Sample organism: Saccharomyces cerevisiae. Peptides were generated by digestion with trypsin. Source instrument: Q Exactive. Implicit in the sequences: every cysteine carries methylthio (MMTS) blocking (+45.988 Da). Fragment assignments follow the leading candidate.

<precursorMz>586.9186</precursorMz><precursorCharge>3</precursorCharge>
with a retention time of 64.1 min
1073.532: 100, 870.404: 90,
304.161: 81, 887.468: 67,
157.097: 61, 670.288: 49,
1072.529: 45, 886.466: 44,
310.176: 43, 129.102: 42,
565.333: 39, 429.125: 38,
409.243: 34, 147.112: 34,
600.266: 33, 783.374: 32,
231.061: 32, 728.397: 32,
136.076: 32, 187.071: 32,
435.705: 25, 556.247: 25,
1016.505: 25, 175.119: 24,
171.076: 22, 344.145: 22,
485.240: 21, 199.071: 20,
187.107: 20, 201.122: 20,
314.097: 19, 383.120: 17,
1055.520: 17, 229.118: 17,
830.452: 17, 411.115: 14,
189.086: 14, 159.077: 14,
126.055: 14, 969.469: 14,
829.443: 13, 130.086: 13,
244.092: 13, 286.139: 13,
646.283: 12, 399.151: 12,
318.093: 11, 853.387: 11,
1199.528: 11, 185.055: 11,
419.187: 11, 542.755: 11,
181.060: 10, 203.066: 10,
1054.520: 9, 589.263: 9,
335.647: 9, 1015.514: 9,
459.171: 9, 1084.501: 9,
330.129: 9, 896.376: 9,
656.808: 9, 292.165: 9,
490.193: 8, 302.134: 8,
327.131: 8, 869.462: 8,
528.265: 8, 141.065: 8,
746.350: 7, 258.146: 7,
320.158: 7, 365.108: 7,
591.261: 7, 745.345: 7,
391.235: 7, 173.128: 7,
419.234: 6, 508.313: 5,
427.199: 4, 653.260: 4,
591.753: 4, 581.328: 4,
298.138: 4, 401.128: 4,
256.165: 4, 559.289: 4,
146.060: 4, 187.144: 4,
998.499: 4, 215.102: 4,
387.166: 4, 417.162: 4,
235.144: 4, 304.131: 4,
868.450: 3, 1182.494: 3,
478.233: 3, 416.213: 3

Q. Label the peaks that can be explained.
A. 175.119 is y1 | 189.086 is a2 | 199.071 is b2-18 | 302.134 is internal DVS | 304.161 is y2 | 314.097 is b3-18 | 318.093 is internal SDD | 327.131 is y5-17^2 | 330.129 is internal DDV | 335.647 is y5^2 | 344.145 is internal DDL | 417.162 is internal DDVS | 419.187 is y3 | 429.125 is b4-18 | 435.705 is y7^2 | 459.171 is internal DDLD | 485.240 is y8^2 | 542.755 is y9^2 | 556.247 is y4 | 591.261 is y10-18^2 | 591.753 is y10-17^2 | 600.266 is y10^2 | 653.260 is y5-17 | 656.808 is y11^2 | 670.288 is y5 | 783.374 is y6 | 870.404 is y7 | 969.469 is y8 | 1084.501 is y9 | 1182.494 is y10-17 | 1199.528 is y10

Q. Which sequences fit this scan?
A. ESDDLDDVSLNHDER - high, 99%

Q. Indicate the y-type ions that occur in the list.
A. y1, y2, y3, y4, y5, y6, y7, y8, y9, y10 and y11.

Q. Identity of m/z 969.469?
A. For m/z 969.469, the assignment is y8: the last 8 residues (VSLNHDER), charge 1+.

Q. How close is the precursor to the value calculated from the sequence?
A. Since the calculated m/z is 586.9186, the error works out to 0.0 ppm.